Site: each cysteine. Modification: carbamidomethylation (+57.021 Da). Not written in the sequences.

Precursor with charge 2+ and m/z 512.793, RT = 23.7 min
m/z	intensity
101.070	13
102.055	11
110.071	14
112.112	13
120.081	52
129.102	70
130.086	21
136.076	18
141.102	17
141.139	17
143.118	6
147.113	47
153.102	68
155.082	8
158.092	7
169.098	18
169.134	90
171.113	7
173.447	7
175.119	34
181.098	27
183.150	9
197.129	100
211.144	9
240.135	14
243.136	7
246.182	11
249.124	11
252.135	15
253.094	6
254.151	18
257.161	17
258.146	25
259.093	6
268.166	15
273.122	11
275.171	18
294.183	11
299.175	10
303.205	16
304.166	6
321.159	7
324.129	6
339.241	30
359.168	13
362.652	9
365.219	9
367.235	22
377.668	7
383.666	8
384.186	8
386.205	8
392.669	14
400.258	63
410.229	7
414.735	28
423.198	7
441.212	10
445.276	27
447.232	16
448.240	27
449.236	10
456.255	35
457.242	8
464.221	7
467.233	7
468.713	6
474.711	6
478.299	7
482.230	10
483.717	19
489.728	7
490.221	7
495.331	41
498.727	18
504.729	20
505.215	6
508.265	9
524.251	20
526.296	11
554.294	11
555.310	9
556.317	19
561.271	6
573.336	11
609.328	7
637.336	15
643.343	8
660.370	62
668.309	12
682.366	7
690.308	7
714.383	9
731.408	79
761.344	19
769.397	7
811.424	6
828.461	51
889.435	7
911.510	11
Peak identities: nothing assigned
Matches: not identified

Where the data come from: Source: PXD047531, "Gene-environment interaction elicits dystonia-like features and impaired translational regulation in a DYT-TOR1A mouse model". The sample under study is from Mus musculus. Conditions of this sample: material: cerebral cortex; treatment: naive (no nerve injury); fraction: 5. The digesting enzyme was trypsin. For these measurements the instrument was Orbitrap Fusion and fragmentation was done by HCD.